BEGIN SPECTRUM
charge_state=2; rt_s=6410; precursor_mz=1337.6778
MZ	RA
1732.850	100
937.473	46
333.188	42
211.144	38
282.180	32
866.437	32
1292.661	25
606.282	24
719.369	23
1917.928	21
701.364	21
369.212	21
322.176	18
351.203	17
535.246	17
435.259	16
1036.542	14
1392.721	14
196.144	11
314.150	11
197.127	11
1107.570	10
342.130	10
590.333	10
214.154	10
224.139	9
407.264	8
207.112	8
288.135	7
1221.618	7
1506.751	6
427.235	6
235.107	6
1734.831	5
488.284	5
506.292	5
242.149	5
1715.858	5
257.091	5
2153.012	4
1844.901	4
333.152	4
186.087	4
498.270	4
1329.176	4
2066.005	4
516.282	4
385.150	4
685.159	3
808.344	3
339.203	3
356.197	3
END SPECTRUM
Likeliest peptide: QIPLASFGQPEDVANAVAFLASDASR (confidence 0.99)
Modified residues: none
Chemical formula: C118H184N32O39
Monoisotopic mass: 2673.3398 Da
Mass error: +0.4 ppm
Intensity explained: 76%
Bonds covered: 15 of 25
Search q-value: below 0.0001
Source protein: 3-oxoacyl-[acyl-carrier-protein] reductase (fabG, A0A0B6AA62)
Position in protein: 206-231
Species: Priestia megaterium
Observed mass: 2673.341 Da
Residues whose order the peaks leave open: Q1-I2, L4-F7, G8-Q9, P10-E11, D12-V13, S22-D23, A24-R26
Fragment assignments: 186.087 is int(GQ); 207.112 is int(SF-CO); 211.144 is int(IP); 214.154 is a2; 224.139 is b2-H2O; 235.107 is int(SF); 242.149 is b2; 282.180 is int(PLA); 322.176 is b3-NH3; 333.188 is y3; 339.203 is b3; 342.130 is int(PED); 369.212 is int(PLAS); 435.259 is b4-NH3; 506.292 is b5-NH3; 516.282 is int(PLASF); 535.246 is y5; 606.282 is y6; 719.369 is y7; 866.437 is y8; 937.473 is y9; 1036.542 is y10; 1107.570 is y11; 1221.618 is y12; 1292.661 is y13; 1506.751 is y15; 1732.850 is y17; 1917.928 is y19

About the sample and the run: Species: Priestia megaterium NBRC 15308 = ATCC 14581. Sample details: strain: NBRC 15308 (ATCC 14581). Digest: trypsin. MS used: Q Exactive.